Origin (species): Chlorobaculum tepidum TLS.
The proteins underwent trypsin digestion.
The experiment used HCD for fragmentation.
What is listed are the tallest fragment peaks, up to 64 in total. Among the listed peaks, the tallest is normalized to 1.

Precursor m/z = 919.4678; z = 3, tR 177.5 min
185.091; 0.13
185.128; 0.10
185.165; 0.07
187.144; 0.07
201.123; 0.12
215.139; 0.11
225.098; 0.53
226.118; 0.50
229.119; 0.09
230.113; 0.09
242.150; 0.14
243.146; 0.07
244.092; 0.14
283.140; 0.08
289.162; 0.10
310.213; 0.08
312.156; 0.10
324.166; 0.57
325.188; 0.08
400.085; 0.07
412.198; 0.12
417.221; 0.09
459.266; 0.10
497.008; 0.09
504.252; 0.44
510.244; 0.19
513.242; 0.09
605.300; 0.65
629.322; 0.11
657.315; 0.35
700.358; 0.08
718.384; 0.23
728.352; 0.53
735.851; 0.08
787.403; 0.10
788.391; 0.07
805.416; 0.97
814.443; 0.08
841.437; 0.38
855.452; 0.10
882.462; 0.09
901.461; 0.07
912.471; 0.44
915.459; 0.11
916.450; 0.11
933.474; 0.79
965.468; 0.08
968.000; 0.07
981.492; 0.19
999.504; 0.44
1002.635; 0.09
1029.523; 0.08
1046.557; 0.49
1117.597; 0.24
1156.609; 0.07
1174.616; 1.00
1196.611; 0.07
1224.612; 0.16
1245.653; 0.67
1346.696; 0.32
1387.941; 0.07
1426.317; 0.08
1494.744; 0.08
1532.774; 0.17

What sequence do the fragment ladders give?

With a charge of 3+, the precursor at m/z 919.4678 amounts to 2755.382 Da as a neutral molecule.

y series | from C-terminus | start H2O + H+ (19.018):
y2 289.162: +270.144 = a gap that could be N + R
y3 417.221: +128.059 = Q
y4 504.252: +87.031 = S
y5 605.300: +101.048 = T
y6 718.384: +113.084 = L/I
y7 805.416: +87.032 = S
y8 933.474: +128.058 = Q
y9 1046.557: +113.083 = L/I
y10 1117.597: +71.040 = A
y11 1174.616: +57.019 = G
y12 1245.653: +71.037 = A
y13 1346.696: +101.043 = T
y14 1532.774: +186.078 = W
What is left from the last y ion to MH+: 1223.61 = unidentified residues

b ions, from the N-terminus, starting at a proton (1.007):
b2 225.098: +224.091 = a gap that could be H + S
b3 324.166: +99.068 = V
b4 510.244: +186.078 = W
b5 657.315: +147.071 = F
b6 728.352: +71.037 = A
b7 841.437: +113.085 = L/I
b8 912.471: +71.034 = A
b9 999.504: +87.033 = S
b11 1224.612: +225.108 = a gap that could be P + Q

The steps fix (224.091 Da)VWFALAS(225.108 Da)WTAGALQSLTSQ(270.144 Da), where a mass stands for residues that they leave open. I and L are not distinguished.

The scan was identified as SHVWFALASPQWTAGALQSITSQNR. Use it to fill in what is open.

224.091: SH, 224.091 by calculation
225.108: PQ, 225.111 by calculation
270.144: NR, 270.144 by calculation
Calculated mass 2755.383 Da; observed 2755.382 Da.

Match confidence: high, 99%
Fragment annotation: 1174.616 = y(11), 805.416 = y(7), 933.474 = y(8), 1245.653 = y(12), 605.300 = y(5), 324.166 = b(3), 728.352 = b(6), 225.098 = b(2), 226.118 = internal-PQ, 1046.557 = y(9), 912.471 = b(8), 999.504 = b(9), 504.252 = y(4), 841.437 = b(7), 657.315 = b(5), 1346.696 = y(13), 1117.597 = y(10), 718.384 = y(6), 510.244 = b(4), 981.492 = b(9)-H2O, 1532.774 = y(14), 1224.612 = b(11), 242.150 = internal-LQ, 185.091 = internal-SP, 201.123 = internal-SI, 412.198 = internal-PQW, 915.459 = y(8)-H2O, 215.139 = internal-IT, 916.450 = y(8)-NH3, 629.322 = a(5), 289.162 = y(2), 185.128 = internal-AL, 787.403 = y(7)-H2O, 417.221 = y(3), 230.113 = internal-TAG, 513.242 = internal-PQWT, 700.358 = a(6), 1029.523 = y(9)-NH3, 1156.609 = y(11)-H2O, 788.391 = y(7)-NH3, 187.144 = internal-IT-CO